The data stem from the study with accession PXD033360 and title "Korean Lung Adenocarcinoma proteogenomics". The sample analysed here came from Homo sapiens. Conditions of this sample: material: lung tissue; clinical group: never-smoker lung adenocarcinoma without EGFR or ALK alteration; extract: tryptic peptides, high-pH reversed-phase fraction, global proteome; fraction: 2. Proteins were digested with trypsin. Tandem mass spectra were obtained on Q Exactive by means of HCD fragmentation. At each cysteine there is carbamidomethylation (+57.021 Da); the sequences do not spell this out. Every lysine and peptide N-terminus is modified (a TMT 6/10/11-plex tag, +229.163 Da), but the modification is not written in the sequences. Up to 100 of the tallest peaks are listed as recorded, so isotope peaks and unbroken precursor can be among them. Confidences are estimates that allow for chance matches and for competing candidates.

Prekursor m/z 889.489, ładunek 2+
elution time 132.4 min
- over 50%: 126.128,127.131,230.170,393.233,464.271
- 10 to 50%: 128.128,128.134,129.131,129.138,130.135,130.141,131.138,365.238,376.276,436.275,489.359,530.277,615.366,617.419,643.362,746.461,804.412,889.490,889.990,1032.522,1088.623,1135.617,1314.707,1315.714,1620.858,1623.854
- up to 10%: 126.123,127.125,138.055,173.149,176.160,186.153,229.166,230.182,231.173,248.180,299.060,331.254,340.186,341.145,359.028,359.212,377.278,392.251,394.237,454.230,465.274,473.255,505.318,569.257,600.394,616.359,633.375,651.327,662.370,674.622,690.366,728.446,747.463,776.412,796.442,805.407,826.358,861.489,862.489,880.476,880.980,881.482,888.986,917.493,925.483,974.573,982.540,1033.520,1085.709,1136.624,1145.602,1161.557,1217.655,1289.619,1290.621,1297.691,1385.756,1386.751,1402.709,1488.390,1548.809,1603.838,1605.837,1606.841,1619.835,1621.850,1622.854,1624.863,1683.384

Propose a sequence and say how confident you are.
1. YAPENLDEQIK (near certain)

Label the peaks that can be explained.
126.123 reporter ion; 126.128 reporter ion; 127.125 reporter ion; 127.131 reporter ion; 128.128 reporter ion; 128.134 reporter ion; 129.131 reporter ion; 129.138 reporter ion; 130.135 reporter ion; 130.141 reporter ion; 131.138 reporter ion; 230.170 whole tag; 231.173 whole tag 13C; 341.145 int(PEN); 365.238 a1; 376.276 y1; 377.278 y1 13C; 393.233 b1; 394.237 b1 13C; 436.275 a2; 454.230 int(PENL); 464.271 b2; 465.274 b2 13C; 489.359 y2; 569.257 int(PENLD); 600.394 y3-NH3; 617.419 y3; 662.370 a4; 690.366 b4; 728.446 y4-H2O; 746.461 y4; 747.463 y4 13C; 776.412 a5; 804.412 b5; 861.489 y5; 862.489 y5 13C; 880.980 precursor-NH3 2+; 881.482 precursor-NH3 2+ 13C; 889.490 precursor 2+; 889.990 precursor 2+ 13C; 917.493 b6; 974.573 y6; 1032.522 b7; 1033.520 b7 13C; 1088.623 y7; 1161.557 b8; 1217.655 y8; 1289.619 b9; 1290.621 b9 13C; 1297.691 y9-NH3; 1314.707 y9; 1315.714 y9 13C; 1385.756 y10; 1386.751 y10 13C; 1402.709 b10

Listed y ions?
y1, y2, y3, y4, y5, y6, y7, y8, y9 and y10.